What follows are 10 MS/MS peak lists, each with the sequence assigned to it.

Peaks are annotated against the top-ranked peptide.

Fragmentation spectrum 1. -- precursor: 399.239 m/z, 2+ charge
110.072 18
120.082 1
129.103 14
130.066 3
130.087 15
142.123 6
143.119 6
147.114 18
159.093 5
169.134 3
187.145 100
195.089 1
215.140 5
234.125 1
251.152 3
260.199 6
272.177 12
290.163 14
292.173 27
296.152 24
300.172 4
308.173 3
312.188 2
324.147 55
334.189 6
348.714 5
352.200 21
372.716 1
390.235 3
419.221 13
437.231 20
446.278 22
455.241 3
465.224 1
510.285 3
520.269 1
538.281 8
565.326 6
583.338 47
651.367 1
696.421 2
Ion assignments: {"147.114": "y1 +K", "260.199": "y2 +I", "446.278": "y3 +W", "583.338": "y4 +H", "292.173": "y4++", "696.421": "y5 +I", "348.714": "y5++", "215.140": "b2 +TI", "352.200": "b3 +H", "538.281": "b4 +W", "651.367": "b5 +I", "129.103": "y1-H2O", "130.087": "y1-NH3", "565.326": "y4-H2O", "334.189": "b3-H2O", "520.269": "b4-H2O", "187.145": "a2", "510.285": "a4", "390.235": "parent-H2O++", "251.152": "int IH", "272.177": "int WI-CO", "296.152": "int HW-CO", "300.172": "int WI", "324.147": "int HW", "437.231": "int IHW", "110.072": "immonium H", "159.093": "immonium W"}
Call: TIHWIK
Posterior probability: 98%
Theoretical neutral mass: 796.4596 Da

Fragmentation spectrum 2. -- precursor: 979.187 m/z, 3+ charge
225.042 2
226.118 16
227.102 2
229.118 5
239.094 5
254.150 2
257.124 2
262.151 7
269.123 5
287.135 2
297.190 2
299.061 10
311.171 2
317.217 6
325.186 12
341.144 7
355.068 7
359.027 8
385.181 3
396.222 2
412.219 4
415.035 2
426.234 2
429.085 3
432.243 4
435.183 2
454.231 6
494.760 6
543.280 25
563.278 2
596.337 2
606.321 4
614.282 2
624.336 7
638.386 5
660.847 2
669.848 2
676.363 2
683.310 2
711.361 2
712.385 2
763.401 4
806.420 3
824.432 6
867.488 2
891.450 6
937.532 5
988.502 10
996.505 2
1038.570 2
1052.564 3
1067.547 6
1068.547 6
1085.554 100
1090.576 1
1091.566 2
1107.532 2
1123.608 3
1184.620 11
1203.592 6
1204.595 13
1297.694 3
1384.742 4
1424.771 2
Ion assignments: {"262.151": "y2 +SR", "563.278": "y5 +ATE", "676.363": "y6 +L", "763.401": "y7 +S", "891.450": "y9 +GA", "988.502": "y10 +P", "494.760": "y10++", "1085.554": "y11 +P", "543.280": "y11++", "1184.620": "y12 +V", "1297.694": "y13 +L", "1384.742": "y14 +S", "229.118": "b2 +EV", "624.336": "b6", "711.361": "b7 +S", "937.532": "b9 +LL", "1038.570": "b10 +T", "1067.547": "y11-H2O", "606.321": "b6-H2O", "596.337": "a6", "226.118": "int PQ", "257.124": "int GGAA", "269.123": "int TQG-H2O", "287.135": "int TQG", "325.186": "int PQV", "396.222": "int VAPQ", "412.219": "int PQVS", "426.234": "int PGASL", "638.386": "int PQVSLL", "1068.547": "y11-H2O M+1"}
Call: EVAPQVSLLTQGGAAQSLVPPGASLATESR selected as M+1
Posterior probability: 90%
Theoretical neutral mass: 2933.5458 Da

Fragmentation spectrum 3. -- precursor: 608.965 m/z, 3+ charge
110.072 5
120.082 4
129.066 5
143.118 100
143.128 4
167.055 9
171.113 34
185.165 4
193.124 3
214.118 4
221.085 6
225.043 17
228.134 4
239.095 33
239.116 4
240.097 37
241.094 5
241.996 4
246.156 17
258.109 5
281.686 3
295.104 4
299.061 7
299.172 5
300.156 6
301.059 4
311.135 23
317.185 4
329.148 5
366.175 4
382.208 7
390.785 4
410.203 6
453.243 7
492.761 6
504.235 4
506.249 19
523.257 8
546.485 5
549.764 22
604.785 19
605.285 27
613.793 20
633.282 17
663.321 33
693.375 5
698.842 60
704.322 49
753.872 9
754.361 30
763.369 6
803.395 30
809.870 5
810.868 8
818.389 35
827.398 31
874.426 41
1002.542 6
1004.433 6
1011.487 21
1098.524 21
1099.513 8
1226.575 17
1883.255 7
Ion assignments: {"246.156": "y2 +AR", "504.235": "y4 +EE", "633.282": "y5 +E", "704.322": "y6 +A", "803.395": "y7 +V", "874.426": "y8 +A", "1011.487": "y9 +H", "506.249": "y9++", "1098.524": "y10 +S", "549.764": "y10++", "1226.575": "y11 +Q", "613.793": "y11++", "663.321": "y12++ +V", "698.842": "y13++ +A", "827.398": "y15++ +EQ", "171.113": "b2 +GI", "300.156": "b3 +E", "604.785": "y11-H2O++", "605.285": "y11-NH3++", "753.872": "y14-H2O++", "754.361": "y14-NH3++", "818.389": "y15-H2O++", "410.203": "b4-H2O", "143.118": "a2", "228.134": "int VQ", "240.097": "int EQ-H2O", "258.109": "int EQ", "299.172": "int QAV", "311.135": "int EQA-H2O", "329.148": "int EQA", "110.072": "immonium H"}
Call: GIEQAVQSHAVAEEEAR selected as M+1
Posterior probability: 90%
Theoretical neutral mass: 1822.8810 Da

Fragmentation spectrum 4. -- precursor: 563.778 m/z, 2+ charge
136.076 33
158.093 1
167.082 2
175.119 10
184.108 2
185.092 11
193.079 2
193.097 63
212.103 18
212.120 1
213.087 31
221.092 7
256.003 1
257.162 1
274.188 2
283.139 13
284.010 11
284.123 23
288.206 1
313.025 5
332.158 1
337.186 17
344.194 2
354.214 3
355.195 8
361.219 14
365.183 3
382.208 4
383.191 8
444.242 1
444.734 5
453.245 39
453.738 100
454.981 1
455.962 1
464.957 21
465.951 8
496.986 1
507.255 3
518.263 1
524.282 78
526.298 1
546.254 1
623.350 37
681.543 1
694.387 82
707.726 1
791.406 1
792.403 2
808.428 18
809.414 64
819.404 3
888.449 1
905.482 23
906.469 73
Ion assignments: {"175.119": "y1 +R", "274.188": "y2 +V", "361.219": "y3 +S", "524.282": "y4 +Y", "623.350": "y5 +V", "694.387": "y6 +A", "809.414": "y7 +N[+0.9840]", "906.469": "y8 +P", "453.738": "y8++", "221.092": "b2 +GY", "158.093": "y1-NH3", "257.162": "y2-NH3", "344.194": "y3-NH3", "507.255": "y4-NH3", "791.406": "y7-H2O", "888.449": "y8-H2O", "444.734": "y8-H2O++", "193.097": "a2", "185.092": "int PN[+0.9840]-CO", "213.087": "int PN[+0.9840]", "284.123": "int PN[+0.9840]A", "383.191": "int PN[+0.9840]AV", "546.254": "int PN[+0.9840]AVY", "136.076": "immonium Y"}
Call: GYPN[+0.9840]AVYSVR
Posterior probability: 99%
Theoretical neutral mass: 1125.5455 Da

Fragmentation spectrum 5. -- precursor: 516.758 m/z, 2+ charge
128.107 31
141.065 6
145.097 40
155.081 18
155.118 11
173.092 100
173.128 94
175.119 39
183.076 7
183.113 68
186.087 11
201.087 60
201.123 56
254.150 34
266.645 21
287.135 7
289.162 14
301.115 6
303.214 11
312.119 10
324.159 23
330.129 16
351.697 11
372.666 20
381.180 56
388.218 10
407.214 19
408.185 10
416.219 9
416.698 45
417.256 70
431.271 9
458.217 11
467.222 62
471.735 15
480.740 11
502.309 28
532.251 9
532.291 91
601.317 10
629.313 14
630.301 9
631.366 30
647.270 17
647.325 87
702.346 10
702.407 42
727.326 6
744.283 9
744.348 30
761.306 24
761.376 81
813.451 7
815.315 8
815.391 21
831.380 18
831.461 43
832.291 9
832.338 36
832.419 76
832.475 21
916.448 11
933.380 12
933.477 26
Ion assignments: {"175.119": "y1 +R", "289.162": "y2 +N", "417.256": "y3 +K", "266.645": "y4++ +D", "324.159": "y5++ +N[+0.9840]", "381.180": "y6++ +N", "416.698": "y7++ +A", "467.222": "y8++ +T", "201.123": "b2 +VT", "744.348": "b7", "372.666": "y6-NH3++", "408.185": "y7-NH3++", "458.217": "y8-H2O++", "183.113": "b2-H2O", "254.150": "b3-H2O", "727.326": "b7-NH3", "173.128": "a2", "145.097": "int TA-CO", "155.081": "int TA-H2O", "173.092": "int TA", "186.087": "int AN", "287.135": "int TAN", "301.115": "int ANN[+0.9840]"}
Call: VTANN[+0.9840]DKNR
Posterior probability: 98%
Theoretical neutral mass: 1031.4996 Da

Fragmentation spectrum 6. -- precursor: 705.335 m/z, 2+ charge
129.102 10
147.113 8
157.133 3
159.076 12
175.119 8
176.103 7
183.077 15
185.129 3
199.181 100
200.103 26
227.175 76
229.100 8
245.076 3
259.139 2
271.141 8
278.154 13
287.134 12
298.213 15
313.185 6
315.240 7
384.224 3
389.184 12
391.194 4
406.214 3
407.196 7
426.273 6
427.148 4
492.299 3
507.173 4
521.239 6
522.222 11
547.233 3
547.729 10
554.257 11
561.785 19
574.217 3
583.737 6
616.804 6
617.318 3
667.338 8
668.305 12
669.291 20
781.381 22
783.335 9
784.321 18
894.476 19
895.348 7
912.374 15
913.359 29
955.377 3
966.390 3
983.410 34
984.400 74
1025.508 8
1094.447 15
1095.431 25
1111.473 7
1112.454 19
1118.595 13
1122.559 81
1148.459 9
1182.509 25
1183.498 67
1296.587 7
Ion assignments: {"147.113": "y1 +K", "278.154": "y2 +M", "407.196": "y3 +Q[+0.9840]", "522.222": "y4 +D", "669.291": "y5 +F", "784.321": "y6 +D", "913.359": "y7 +E", "984.400": "y8 +A", "1112.454": "y9 +Q", "1183.498": "y10 +A", "1296.587": "y11 +L", "227.175": "b2 +LL", "298.213": "b3 +A", "426.273": "b4 +Q", "129.102": "y1-H2O", "389.184": "y3-H2O", "895.348": "y7-H2O", "966.390": "y8-H2O", "1094.447": "y9-H2O", "1095.431": "y9-NH3", "547.729": "y9-H2O++", "583.737": "y10-NH3++", "199.181": "a2", "157.133": "int LA-CO", "185.129": "int LA", "200.103": "int AQ", "245.076": "int ED", "271.141": "int AQA", "313.185": "int LAQ", "384.224": "int LAQA", "507.173": "int EDFD"}
Call: LLAQAEDFDQ[+0.9840]MK
Posterior probability: 99%
Theoretical neutral mass: 1408.6544 Da

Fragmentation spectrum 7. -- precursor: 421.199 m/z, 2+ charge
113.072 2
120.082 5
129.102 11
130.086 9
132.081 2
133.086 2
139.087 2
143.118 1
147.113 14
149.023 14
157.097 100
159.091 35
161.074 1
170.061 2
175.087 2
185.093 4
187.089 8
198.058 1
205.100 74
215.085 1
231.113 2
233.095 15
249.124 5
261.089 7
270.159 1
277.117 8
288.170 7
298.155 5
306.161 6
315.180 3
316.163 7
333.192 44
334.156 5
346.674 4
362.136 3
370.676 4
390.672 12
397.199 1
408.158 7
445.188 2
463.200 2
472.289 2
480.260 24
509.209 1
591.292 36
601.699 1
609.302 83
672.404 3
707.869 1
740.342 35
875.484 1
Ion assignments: {"147.113": "y1 +K", "333.192": "y2 +W", "480.260": "y3 +F", "609.302": "y4 +E", "740.342": "y5 +M", "370.676": "y5++", "233.095": "b2 +TM", "362.136": "b3 +E", "509.209": "b4 +F", "129.102": "y1-H2O", "130.086": "y1-NH3", "315.180": "y2-H2O", "316.163": "y2-NH3", "591.292": "y4-H2O", "215.085": "b2-H2O", "205.100": "a2", "249.124": "int EF-CO", "261.089": "int ME", "277.117": "int EF", "306.161": "int FW-CO", "334.156": "int FW", "408.158": "int MEF", "445.188": "int EFW-H2O", "463.200": "int EFW", "120.082": "immonium F", "159.091": "immonium W"}
Call: TMEFWK
Posterior probability: 98%
Theoretical neutral mass: 840.3840 Da

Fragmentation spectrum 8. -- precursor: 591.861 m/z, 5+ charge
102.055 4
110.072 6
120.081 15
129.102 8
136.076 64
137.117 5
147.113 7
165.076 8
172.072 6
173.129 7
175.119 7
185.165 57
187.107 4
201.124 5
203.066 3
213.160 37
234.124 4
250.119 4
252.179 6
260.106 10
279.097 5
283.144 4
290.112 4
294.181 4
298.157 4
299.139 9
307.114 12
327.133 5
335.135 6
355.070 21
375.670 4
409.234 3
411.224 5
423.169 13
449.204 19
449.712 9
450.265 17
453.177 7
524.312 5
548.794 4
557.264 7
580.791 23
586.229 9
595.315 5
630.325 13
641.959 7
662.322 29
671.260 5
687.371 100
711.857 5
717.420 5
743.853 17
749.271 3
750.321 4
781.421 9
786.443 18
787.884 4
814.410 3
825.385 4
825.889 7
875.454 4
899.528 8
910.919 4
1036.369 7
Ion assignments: {"175.119": "y1 +R", "409.234": "y3 +PH", "781.421": "y6 +PM[+15.9949]K", "580.791": "y10++", "662.322": "y11++ +Y", "743.853": "y12++ +Y", "825.385": "y13++ +Y", "910.919": "y15++ +GN", "260.106": "b2 +VC[+57.0215]", "423.169": "b3 +Y", "586.229": "b4 +Y", "1036.369": "b8", "717.420": "y6-CH4SO", "548.794": "y10-CH4SO++", "630.325": "y11-CH4SO++", "711.857": "y12-CH4SO++", "335.135": "int GNY", "110.072": "immonium H", "136.076": "immonium Y", "825.889": "y13++ M+1"}
Call: VC[+57.0215]YYYDGDVGNYYYGQGHPM[+15.9949]KPHR
Posterior probability: 99%
Theoretical neutral mass: 2954.2541 Da

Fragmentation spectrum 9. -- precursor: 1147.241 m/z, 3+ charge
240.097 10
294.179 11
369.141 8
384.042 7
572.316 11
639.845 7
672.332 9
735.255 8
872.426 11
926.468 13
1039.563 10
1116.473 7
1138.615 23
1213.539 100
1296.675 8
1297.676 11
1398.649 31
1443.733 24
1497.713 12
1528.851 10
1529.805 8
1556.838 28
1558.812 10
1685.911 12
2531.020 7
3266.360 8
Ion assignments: {"294.179": "y2 +FK", "672.332": "y6", "872.426": "y8 +EA", "1116.473": "y10 +ED", "1213.539": "y11 +P", "1398.649": "y13 +GK", "1497.713": "y14 +V", "572.316": "b6", "926.468": "b9 +PQE", "1039.563": "b10 +L", "1138.615": "b11 +V", "1296.675": "b13 +GT", "1443.733": "b14 +F", "1556.838": "b15 +I", "639.845": "b13-H2O++", "1528.851": "a15", "1297.676": "b13 M+1"}
Call: LSGSARPQELVGTFIQQEVGKPEDEASGSFFK selected as M+1
Posterior probability: 90%
Theoretical neutral mass: 3437.7103 Da

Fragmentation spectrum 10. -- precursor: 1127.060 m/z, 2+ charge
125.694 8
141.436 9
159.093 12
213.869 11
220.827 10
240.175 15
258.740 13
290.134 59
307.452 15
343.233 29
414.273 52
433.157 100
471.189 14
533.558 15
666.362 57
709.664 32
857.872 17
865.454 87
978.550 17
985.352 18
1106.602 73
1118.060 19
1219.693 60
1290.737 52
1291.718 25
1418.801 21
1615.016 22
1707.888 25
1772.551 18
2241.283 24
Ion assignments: {"343.233": "y3 +PVK", "414.273": "y4 +A", "666.362": "y6 +HD", "865.454": "y8 +AQ", "978.550": "y9 +I", "1106.602": "y10 +Q", "1219.693": "y11 +I", "1290.737": "y12 +A", "1418.801": "y13 +Q", "1707.888": "y16 +SSN[+0.9840]", "433.157": "b3 +MWD", "290.134": "a2", "1118.060": "parent-H2O++", "159.093": "immonium W"}
Call: MWDLSSN[+0.9840]QAIQIAQHDAPVK
Posterior probability: 90%
Other candidates: MWDLSSNQ[+0.9840]AIQIAQHDAPVK, 10%
Theoretical neutral mass: 2252.0896 Da

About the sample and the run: Species sampled: Homo sapiens. The proteins were cleaved with trypsin. Ion dissociation was performed by HCD.